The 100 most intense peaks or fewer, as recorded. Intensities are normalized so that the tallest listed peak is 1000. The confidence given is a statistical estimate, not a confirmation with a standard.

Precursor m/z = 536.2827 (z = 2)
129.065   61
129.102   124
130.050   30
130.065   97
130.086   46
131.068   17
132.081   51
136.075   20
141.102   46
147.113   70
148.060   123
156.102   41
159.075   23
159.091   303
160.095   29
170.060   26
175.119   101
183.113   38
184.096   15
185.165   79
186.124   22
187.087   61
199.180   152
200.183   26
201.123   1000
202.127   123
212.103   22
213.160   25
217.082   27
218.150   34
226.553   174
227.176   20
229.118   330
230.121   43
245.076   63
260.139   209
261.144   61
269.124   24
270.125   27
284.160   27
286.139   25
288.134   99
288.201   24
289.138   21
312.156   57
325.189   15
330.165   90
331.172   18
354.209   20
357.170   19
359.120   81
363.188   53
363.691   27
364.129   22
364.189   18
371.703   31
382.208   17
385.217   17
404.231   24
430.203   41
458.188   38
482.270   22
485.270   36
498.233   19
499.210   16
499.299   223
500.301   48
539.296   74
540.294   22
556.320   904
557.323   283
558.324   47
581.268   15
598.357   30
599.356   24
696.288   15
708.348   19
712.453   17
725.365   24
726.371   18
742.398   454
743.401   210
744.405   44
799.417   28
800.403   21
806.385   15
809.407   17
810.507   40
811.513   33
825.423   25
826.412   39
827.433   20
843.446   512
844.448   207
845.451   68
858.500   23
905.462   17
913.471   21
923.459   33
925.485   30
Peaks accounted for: W immonium at 159.091 | W immonium iso1 at 160.095 | y1 at 175.119 | a2 at 201.123 | a2 iso1 at 202.127 | int PN at 212.103 | b2 at 229.118 | b2 iso1 at 230.121 | int TW-CO at 260.139 | int TW-CO iso1 at 261.144 | int GPN at 269.124 | int TW-H2O at 270.125 | int TW at 288.134 | y2 at 288.201 | int TW iso1 at 289.138 | b3-H2O at 312.156 | int PNL at 325.189 | b3 at 330.165 | b3 iso1 at 331.172 | y6-NH3++ at 363.188 | y6-NH3++ iso1 at 363.691 | y6-NH3++ iso2 at 364.189 | y6++ at 371.703 | int GPNL at 382.208 | y3-NH3 at 385.217 | y4-NH3 at 482.270 | b4-H2O at 498.233 | y4 at 499.299 | y4 iso1 at 500.301 | y5-NH3 at 539.296 | y5 at 556.320 | y5 iso1 at 557.323 | y5 iso2 at 558.324 | y6-NH3 at 725.365 | y6-NH3 iso1 at 726.371 | y6 at 742.398 | y6 iso1 at 743.401 | y6 iso2 at 744.405 | y7-NH3 at 826.412 | y7 at 843.446 | y7 iso1 at 844.448 | y7 iso2 at 845.451
Interpretation: DITWGPNLR
How sure: almost certain, 99%
Formula: C48H74N14O14
Precursor error: -0.0 ppm
Explained intensity: 72%
Cleavages seen: 6 of 8
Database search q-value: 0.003
Protein's organism: Fervidobacterium pennivorans
Precursor neutral mass: 1070.551 Da
Residues the ladder does not order: D1-I2, P6-N7

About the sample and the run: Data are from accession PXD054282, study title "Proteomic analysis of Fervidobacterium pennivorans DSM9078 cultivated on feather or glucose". Sampled organism(s): Fervidobacterium pennivorans DSM 9078. Sample details: strain: DSM 9078; genome: CP003260. Cleaved with trypsin. Which instrument? Orbitrap Exploris 480.